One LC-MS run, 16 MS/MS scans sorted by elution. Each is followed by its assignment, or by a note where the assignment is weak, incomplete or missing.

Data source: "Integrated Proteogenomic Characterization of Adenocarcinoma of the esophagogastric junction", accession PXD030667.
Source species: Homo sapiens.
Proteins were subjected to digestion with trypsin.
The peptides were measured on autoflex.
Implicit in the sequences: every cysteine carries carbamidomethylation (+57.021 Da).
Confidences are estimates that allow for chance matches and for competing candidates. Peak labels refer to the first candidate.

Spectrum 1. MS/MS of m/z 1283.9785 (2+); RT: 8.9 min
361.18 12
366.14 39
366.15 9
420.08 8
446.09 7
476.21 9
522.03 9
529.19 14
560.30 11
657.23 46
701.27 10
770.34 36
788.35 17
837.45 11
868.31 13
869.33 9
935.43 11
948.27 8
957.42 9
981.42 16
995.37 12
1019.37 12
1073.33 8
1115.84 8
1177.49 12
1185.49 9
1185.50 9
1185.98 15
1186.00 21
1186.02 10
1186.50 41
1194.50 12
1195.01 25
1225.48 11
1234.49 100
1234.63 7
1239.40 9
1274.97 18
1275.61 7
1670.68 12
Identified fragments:
361.18	y3
476.21	y4
701.27	b7
770.34	y8-H3PO4
868.31	y8
1019.37	y18^2
1194.50	y11-NH3
1234.49	parent-H3PO4^2
Shortlist: {"AAEEQGDDQDS(ph)EKSKPAGS(ph)DGER at M+1": "40%", "AAEEQGDDQDSEKS(ph)KPAGS(ph)DGER at M+1": "15%"}
Neutral mass: 2565.942 Da (M+1 peak)

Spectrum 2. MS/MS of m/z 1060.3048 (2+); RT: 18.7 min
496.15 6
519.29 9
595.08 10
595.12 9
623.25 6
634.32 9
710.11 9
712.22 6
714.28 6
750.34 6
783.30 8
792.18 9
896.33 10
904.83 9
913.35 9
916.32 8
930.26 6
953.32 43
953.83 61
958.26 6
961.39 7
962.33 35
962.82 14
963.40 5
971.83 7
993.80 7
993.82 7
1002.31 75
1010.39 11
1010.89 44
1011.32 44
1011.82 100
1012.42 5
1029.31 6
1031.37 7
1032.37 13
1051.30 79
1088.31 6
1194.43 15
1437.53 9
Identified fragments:
519.29	y4
595.08	b4
634.32	y5
710.11	b5
714.28	y12-H3PO4^2
930.26	y14^2
1011.32	parent-H3PO4^2
1011.82	parent-H3PO4^2 13C
1031.37	y8
1051.30	parent-H2O^2
1194.43	y9
Shortlist: {"EMS(ph)S(ph)DSEYDS(ph)DDDRTK": "65%"}
Neutral mass: 2118.595 Da

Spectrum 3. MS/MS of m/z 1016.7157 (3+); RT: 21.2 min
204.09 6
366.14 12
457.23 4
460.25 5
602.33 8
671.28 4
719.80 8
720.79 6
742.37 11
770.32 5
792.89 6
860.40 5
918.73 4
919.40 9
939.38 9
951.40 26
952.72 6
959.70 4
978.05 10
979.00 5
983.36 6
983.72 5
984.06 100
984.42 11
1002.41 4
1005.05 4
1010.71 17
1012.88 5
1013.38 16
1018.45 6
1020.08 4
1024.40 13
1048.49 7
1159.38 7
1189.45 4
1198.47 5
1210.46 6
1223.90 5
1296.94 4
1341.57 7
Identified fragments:
457.23	b4
460.25	y6
602.33	y8
719.80	b11^2
742.37	b6
770.32	b12^2
860.40	y10
984.06	parent-H3PO4^3
1010.71	parent-H2O^3
1012.88	y19^2
1024.40	b8
1159.38	b18^2
1210.46	b20-H3PO4^2
1223.90	b19^2
Shortlist: {"LVEDERS(ph)DREETES(ph)S(ph)EGEEAAAGGGAK": "75%", "LVEDERS(ph)DREET(ph)ESS(ph)EGEEAAAGGGAK": "5%"}
Neutral mass: 3047.125 Da

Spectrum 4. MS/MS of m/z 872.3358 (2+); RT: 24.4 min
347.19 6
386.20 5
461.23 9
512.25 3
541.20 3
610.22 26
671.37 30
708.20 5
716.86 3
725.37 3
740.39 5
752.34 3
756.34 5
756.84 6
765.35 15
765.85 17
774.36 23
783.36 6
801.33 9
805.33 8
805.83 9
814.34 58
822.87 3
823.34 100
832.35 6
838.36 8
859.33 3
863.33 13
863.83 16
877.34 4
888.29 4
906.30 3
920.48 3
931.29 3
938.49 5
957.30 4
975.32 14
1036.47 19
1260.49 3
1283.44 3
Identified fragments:
347.19	y3
386.20	b4-H3PO4
461.23	y4
541.20	b5
610.22	b6-H3PO4
671.37	y6
708.20	b6
740.39	y7-H3PO4
823.34	parent-H3PO4^2
838.36	y7
863.33	parent-H2O^2
863.83	parent-NH3^2
888.29	b8-H2O
906.30	b8
938.49	y9-H3PO4
975.32	b9-H3PO4
1036.47	y9
1260.49	y11
1283.44	b11
Shortlist: {"KS(ph)STGS(ph)PTS(ph)PLNAEK": "50%", "KSS(ph)TGS(ph)PTS(ph)PLNAEK": "30%", "KSST(ph)GS(ph)PTS(ph)PLNAEK": "15%"}
Neutral mass: 1742.657 Da

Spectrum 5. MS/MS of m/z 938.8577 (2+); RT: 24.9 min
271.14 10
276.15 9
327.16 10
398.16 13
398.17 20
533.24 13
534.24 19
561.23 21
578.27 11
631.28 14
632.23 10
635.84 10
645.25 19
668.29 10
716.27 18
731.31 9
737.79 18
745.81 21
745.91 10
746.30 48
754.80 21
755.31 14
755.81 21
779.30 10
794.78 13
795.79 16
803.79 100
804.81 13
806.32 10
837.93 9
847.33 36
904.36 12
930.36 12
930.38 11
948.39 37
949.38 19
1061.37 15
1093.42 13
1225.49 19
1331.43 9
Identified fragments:
271.14	b3
276.15	y2
534.24	y4
561.23	internal PDANY
668.29	b7
754.80	y13-H3PO4^2
794.78	y13-H2O^2
803.79	y13^2
847.33	y7-H3PO4
930.36	parent-NH3^2
948.39	y8-H3PO4
1225.49	y10-H3PO4
Shortlist: {"GNVPDANYTS(ph)DEEEEK": "85%", "GNVPDANYT(ph)SDEEEEK": "5%"}
Neutral mass: 1875.701 Da
Order taken from the database: G1-V3, P4-N7, Y8-E12, E15-K16

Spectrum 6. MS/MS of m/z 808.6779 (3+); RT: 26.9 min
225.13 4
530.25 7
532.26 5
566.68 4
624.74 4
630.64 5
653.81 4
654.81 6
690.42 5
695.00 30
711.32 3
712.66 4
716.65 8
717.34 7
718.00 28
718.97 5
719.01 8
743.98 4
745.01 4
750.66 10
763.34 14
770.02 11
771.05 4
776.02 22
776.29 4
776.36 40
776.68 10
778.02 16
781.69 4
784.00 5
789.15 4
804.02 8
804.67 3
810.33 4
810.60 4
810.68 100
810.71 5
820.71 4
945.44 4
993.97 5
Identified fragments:
530.25	y4
653.81	y10^2
695.00	y17^3
750.66	y18^3
776.02	parent-H3PO4^3
Shortlist: {"SSS(ph)PPGPYHQEPYVCKPEER": "20%", "S(ph)SSPPGPYHQEPYVCKPEER": "10%", "SS(ph)SPPGPYHQEPYVCKPEER": "5%"}
Neutral mass: 2423.012 Da

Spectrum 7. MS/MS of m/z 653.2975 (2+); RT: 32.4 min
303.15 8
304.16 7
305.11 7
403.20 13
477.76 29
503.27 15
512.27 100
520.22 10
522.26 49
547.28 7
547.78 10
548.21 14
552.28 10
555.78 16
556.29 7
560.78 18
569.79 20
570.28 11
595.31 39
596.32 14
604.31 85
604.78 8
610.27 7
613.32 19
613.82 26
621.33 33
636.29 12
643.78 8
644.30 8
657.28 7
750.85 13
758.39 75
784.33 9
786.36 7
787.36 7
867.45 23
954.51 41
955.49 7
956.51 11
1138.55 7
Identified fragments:
304.16	y2
477.76	y8^2
512.27	y9-H3PO4^2
522.26	y4
548.21	b5
555.78	y10-H3PO4^2
604.31	parent-H3PO4^2
604.78	y10^2
621.33	y5
644.30	parent-H2O^2
758.39	y6
784.33	b7
954.51	y8
Shortlist: {"PSS(ph)PVHVAFER": "98%"}
Neutral mass: 1304.580 Da
Order taken from the database: S2-S3, P4-V5, A8-F9, E10-R11

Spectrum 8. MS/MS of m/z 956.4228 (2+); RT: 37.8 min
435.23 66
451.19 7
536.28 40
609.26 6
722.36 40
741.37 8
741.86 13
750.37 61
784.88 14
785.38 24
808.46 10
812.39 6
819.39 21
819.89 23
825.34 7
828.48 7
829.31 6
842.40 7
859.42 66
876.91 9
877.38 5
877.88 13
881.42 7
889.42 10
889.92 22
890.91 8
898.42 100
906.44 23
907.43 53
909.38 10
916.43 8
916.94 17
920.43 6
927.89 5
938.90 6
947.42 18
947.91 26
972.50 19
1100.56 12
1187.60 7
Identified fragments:
435.23	y3
536.28	y4
722.36	y5
741.37	y12-H2O^2
741.86	y12-NH3^2
750.37	y12^2
784.88	y13-H3PO4^2
785.38	y13-H3PO4^2 13C
842.40	y6-NH3
859.42	y6
877.38	y14^2
907.43	parent-H3PO4^2
947.42	parent-H2O^2
947.91	parent-NH3^2
972.50	y7
1100.56	y8
1187.60	y9
Shortlist: {"GTSS(ph)PNTSQIHWTPYR": "90%"}
Neutral mass: 1910.831 Da
Order taken from the database: G1-T2, S3-S4, P5-T7, P14-R16

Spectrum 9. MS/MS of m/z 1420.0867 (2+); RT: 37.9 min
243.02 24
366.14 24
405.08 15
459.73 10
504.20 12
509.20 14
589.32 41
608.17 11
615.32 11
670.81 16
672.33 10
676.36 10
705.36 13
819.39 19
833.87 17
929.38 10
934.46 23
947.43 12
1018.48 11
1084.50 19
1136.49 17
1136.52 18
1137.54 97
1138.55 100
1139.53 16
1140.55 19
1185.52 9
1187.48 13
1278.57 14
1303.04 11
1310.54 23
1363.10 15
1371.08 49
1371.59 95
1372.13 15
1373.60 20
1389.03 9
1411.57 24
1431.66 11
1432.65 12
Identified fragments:
589.32	y5
819.39	y7
947.43	y8
1084.50	y9
1136.52	y21-H3PO4^2
1185.52	y21^2
1310.54	b14-H3PO4
1371.08	parent-H3PO4^2
1371.59	parent-H3PO4^2 13C
1411.57	parent-NH3^2
1431.66	y12
1432.65	y12 13C
Shortlist: {"ADAPDAGAQSDS(ph)ELPSYHQN(deam)DVSLDR": "55%"}
Neutral mass: 2838.159 Da

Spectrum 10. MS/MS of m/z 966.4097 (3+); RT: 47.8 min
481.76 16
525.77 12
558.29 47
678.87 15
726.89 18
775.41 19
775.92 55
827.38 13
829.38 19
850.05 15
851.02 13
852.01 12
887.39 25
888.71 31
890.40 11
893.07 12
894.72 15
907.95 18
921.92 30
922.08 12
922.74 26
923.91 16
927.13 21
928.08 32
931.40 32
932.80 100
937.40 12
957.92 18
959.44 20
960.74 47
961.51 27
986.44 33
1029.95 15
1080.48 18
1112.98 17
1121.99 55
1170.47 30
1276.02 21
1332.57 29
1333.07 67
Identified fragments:
558.29	y5
827.38	b6
921.92	b15^2
960.74	parent-NH3^3
986.44	b16^2
1029.95	b17^2
1170.47	b19^2
1276.02	b21^2
1332.57	b22^2
1333.07	b22^2 13C
Shortlist: {"FHINWEDNTEKLEDAESS(ph)NPNLQS": "75%", "FHINWEDNTEKLEDAES(ph)SNPNLQS": "15%"}
Neutral mass: 2896.207 Da

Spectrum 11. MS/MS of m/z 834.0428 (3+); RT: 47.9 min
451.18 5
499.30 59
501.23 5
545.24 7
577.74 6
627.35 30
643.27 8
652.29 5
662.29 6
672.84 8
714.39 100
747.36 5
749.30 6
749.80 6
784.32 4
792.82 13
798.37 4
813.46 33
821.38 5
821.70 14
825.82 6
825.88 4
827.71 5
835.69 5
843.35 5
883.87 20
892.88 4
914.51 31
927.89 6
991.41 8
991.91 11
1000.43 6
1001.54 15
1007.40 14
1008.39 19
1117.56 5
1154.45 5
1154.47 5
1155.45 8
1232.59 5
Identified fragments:
499.30	y4
577.74	b9^2
627.35	y5
672.84	y12^2
714.39	y6
749.30	b12^2
749.80	b12^2 13C
784.32	b13-NH3^2
792.82	b13^2
813.46	y7
827.71	parent-NH3^3
843.35	b14^2
883.87	b15-H2O^2
892.88	b15^2
914.51	y8
927.89	b16-NH3^2
991.41	b17-H2O^2
991.91	b17-NH3^2
1000.43	b17^2
1001.54	y9
1007.40	b8
1154.47	b9
Shortlist: {"KY(ph)SSCSTIFLDDSTVSQPNLR at M+2": "60%", "KYSSCS(ph)TIFLDDSTVSQPNLR at M+2": "10%", "KYS(ph)SCSTIFLDDSTVSQPNLR at M+2": "10%", "KYSS(ph)CSTIFLDDSTVSQPNLR at M+2": "10%"}
Neutral mass: 2499.107 Da (M+2 peak)

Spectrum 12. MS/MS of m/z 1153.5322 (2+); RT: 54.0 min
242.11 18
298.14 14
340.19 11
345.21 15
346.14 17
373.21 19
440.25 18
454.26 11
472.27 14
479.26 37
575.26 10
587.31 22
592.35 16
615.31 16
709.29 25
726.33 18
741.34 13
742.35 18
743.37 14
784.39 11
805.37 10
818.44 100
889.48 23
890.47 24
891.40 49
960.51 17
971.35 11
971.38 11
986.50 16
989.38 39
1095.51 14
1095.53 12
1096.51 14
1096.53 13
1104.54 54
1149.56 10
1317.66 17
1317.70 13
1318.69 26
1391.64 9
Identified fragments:
298.14	internal APE
340.19	b3-NH3
440.25	b4-H2O
479.26	y4
587.31	b5-H2O
592.35	y5
615.31	internal PELFQ
709.29	b12^2
818.44	y7
889.48	y8
890.47	y8 13C
891.40	b8-H3PO4
960.51	y9
989.38	b8
1104.54	parent-H3PO4^2
Shortlist: {"KLDTFCGS(ph)PPYAAPELFQGK": "65%", "KLDT(ph)FCGSPPYAAPELFQGK": "20%"}
Neutral mass: 2305.050 Da

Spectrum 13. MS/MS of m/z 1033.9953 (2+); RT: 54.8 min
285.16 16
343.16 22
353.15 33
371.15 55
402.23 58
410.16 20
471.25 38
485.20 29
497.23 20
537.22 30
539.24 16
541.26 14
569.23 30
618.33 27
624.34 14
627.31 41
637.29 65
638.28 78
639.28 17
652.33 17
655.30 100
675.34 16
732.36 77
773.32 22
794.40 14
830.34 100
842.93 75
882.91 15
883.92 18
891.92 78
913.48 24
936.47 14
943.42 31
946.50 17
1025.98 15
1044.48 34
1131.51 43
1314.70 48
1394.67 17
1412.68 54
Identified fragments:
285.16	b3
371.15	internal PDGT
402.23	y4
471.25	y5-H3PO4
497.23	b5
537.22	b6-NH3
569.23	y5
618.33	y6-H3PO4
627.31	a7
637.29	b7-H2O
638.28	b7-NH3
655.30	b7
675.34	y7-H3PO4
732.36	y8-H3PO4
773.32	y7
794.40	y17-H3PO4^2
830.34	y8
842.93	y18-H3PO4^2
882.91	y18-H2O^2
891.92	y18^2
936.47	b10
943.42	y9
946.50	y10-H3PO4
1044.48	y10
1131.51	y11
1314.70	y14-H3PO4
1394.67	y14-H2O
1412.68	y14
Shortlist: {"GLNPDGTPALSTLGGFS(ph)PASK": "95%"}
Neutral mass: 2065.976 Da
Order taken from the database: G1-N3, P4-D5, G6-T7, P8-L10, G15-F16, P18-K21

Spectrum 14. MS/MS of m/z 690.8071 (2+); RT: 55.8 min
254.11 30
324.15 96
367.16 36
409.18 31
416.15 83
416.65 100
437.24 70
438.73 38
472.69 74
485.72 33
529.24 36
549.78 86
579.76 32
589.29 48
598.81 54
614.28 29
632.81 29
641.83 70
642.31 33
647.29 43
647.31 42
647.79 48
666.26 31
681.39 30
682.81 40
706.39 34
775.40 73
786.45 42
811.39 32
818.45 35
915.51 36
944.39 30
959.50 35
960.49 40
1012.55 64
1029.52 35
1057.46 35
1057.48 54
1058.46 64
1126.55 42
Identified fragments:
254.11	b3-H3PO4
324.15	y3
367.16	b8-H3PO4^2
409.18	internal GDVH
416.15	b8^2
437.24	y4
472.69	b9^2
529.24	b10^2
549.78	y11-H3PO4^2
579.76	b11^2
641.83	parent-H3PO4^2
647.29	y12^2
647.79	y12^2 13C
786.45	y7
944.39	b9
959.50	b10-H3PO4
960.49	b10-H3PO4 13C
1029.52	y10
1057.48	b10
Shortlist: {"SPS(ph)AGDVHILTGF": "50%", "S(ph)PSAGDVHILTGF": "45%"}
Neutral mass: 1379.600 Da

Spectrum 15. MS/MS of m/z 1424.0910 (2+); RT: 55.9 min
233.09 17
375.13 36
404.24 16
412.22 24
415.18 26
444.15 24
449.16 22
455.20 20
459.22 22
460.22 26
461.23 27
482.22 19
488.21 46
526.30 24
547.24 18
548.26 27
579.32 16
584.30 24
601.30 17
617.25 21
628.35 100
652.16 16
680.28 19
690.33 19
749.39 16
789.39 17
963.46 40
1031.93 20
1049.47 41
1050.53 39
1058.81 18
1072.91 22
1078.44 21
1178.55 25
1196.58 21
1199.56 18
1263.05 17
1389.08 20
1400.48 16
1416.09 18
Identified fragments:
375.13	b4
415.18	internal SPTE
460.22	a5
488.21	b5
601.30	b6
628.35	y5
1049.47	y9
1199.56	b12-H2O
Shortlist: {"GMEGLISPTEAMGNS(ph)N(deam)GASSSCPGWLR": "20%", "GMEGLISPTEAMGNS(ph)NGASSSCPGWLR at M+1": "15%", "GMEGLISPTEAMGN(deam)S(ph)NGASSSCPGWLR": "5%", "GMEGLISPTEAMGNSNGASS(ph)SCPGWLR at M+1": "5%"}
Neutral mass: 2846.167 Da

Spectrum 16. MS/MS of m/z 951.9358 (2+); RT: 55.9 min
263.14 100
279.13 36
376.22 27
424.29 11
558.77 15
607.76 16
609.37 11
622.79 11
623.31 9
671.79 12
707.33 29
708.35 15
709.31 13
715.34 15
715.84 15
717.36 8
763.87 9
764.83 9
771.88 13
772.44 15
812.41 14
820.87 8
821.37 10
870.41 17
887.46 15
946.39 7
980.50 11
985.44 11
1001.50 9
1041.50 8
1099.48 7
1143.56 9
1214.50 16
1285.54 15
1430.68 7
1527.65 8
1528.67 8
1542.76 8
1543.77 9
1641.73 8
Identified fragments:
263.14	y2
376.22	y3
424.29	b4-H3PO4
558.77	b10-H3PO4^2
607.76	b10^2
609.37	b6-H3PO4
622.79	b12-H3PO4^2
671.79	b12^2
715.34	b14-H3PO4^2
715.84	b14-H3PO4^2 13C
771.88	b15-H3PO4^2
772.44	b7-H3PO4
820.87	b15^2
821.37	b15^2 13C
870.41	b7
887.46	b8-H3PO4
985.44	b8
1001.50	b9-H3PO4
1099.48	b9
1214.50	b10
1285.54	b11
1527.65	b14
1542.76	b15-H3PO4
1543.77	b15-H3PO4 13C
Shortlist: {"KLS(ph)LGQYDNDAGGQLPF": "99%"}
Neutral mass: 1901.857 Da
Order taken from the database: K1-Y7, G13-Q14, P16-F17